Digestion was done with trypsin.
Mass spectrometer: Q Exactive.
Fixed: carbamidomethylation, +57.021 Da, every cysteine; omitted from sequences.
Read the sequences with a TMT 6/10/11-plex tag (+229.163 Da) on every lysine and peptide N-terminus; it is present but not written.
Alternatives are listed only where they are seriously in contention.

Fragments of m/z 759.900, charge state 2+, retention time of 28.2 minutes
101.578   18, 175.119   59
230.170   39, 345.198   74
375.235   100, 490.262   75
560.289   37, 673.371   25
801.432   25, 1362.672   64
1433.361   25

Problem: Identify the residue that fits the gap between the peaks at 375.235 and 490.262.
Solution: Peak-to-peak difference 115.027; matches aspartate (D), residue mass 115.027.

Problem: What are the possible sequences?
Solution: DSQLQLDDSLR
How sure: secure, 99%

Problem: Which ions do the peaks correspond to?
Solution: {"175.119": "y1", "230.170": "cleaved tag", "345.198": "b1", "375.235": "y3", "490.262": "y4", "560.289": "b3", "673.371": "b4", "801.432": "b5"}

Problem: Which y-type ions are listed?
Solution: y1, y3 and y4.

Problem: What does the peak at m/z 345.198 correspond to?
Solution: The ion b1 accounts for m/z 345.198: the first residue (D), charge 1+.